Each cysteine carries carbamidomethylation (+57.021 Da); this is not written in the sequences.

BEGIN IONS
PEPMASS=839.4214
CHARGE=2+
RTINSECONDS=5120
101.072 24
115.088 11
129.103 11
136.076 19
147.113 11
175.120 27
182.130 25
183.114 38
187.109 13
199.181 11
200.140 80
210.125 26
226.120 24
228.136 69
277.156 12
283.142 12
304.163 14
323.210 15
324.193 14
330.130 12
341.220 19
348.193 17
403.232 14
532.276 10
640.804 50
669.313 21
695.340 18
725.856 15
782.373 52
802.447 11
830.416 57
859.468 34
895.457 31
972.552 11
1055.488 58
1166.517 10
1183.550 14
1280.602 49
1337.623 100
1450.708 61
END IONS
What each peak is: 175.120 y1 | 304.163 y2 | 403.232 y3 | 532.276 y4 | 695.340 y5 | 782.373 y6 | 895.457 y7 | 1055.488 y8 | 1183.550 y9 | 1280.602 y10 | 640.804 y10^2 | 1337.623 y11 | 669.313 y11^2 | 1450.708 y12 | 725.856 y12^2 | 228.136 b2 | 341.220 b3 | 1166.517 y9-NH3 | 210.125 b2-H2O | 323.210 b3-H2O | 324.193 b3-NH3 | 101.072 a1 | 200.140 a2 | 830.416 prec-H2O^2 | 226.120 PQ internal | 283.142 GPQ internal | 136.076 Y immonium
Shortlist: {"QVLGPQCLSYEVER": "confident, 99%"}
Formula: C72H116N20O24S
Theoretical neutral mass: 1676.8192 Da
Matched intensity: 81%
Cleavages seen: 12 of 13
Source protein: Protein-arginine deiminase type-1 (PADI1, Q9ULC6)
Residues: 227-240
Protein's organism: Homo sapiens
Observed mass: 1676.828 Da
Order taken from the database: Q1-V2

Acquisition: Taxon: Homo sapiens. Sample details: material: saliva; clinical group: healthy; fraction: 3. Cleaved with trypsin. Fragmentation by HCD.